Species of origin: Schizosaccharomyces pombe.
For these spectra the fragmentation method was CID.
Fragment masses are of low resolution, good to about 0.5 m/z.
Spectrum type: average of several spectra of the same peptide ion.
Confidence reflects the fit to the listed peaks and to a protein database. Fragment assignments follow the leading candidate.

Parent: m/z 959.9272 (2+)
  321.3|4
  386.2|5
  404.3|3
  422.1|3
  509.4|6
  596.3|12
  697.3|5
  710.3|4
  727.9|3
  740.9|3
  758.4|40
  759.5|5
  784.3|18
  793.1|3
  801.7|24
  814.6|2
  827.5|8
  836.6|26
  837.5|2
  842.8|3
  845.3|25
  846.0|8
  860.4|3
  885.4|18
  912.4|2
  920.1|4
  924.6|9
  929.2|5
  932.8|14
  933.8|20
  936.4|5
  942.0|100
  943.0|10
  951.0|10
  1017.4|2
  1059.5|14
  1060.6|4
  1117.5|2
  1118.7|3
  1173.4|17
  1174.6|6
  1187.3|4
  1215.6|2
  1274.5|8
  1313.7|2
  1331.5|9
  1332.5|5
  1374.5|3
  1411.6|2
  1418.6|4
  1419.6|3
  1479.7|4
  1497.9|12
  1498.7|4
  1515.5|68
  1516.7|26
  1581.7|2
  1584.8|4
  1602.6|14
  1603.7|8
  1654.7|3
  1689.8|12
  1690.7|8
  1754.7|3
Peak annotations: 321.3 y3 | 386.2 b4-H2O | 422.1 y4 | 509.4 y5 | 596.3 y6 | 697.3 y7 | 758.4 y16²⁺ | 784.3 y8 | 801.7 y17²⁺ | 836.6 y18-H2O²⁺ | 845.3 y18²⁺ | 860.4 b9 | 885.4 y9 | 951.0 precursor-H2O²⁺ | 1017.4 b11-NH3 | 1059.5 y11 | 1060.6 y11 13C | 1117.5 b12-H2O | 1173.4 y12 | 1174.6 y12 13C | 1274.5 y13 | 1313.7 y14-H2O | 1331.5 y14 | 1332.5 y14 13C | 1418.6 y15 | 1419.6 y15 13C | 1479.7 b16-H2O | 1515.5 y16 | 1516.7 y16 13C | 1581.7 b17-NH3 | 1584.8 y17-H2O | 1602.6 y17 | 1603.7 y17 13C | 1689.8 y18 | 1690.7 y18 13C | 1754.7 b19-H2O
Assignment: TQSSPSGTNSSTSTSSTSSK
Confidence: 0.99
Mods: none; Calculated monoisotopic mass: 1917.8399 Da; From protein: DnaJ homolog 1, mitochondrial (mdj1, P87239); Species: Schizosaccharomyces pombe; Stretches of unproven order: T1-Q2, S18-K20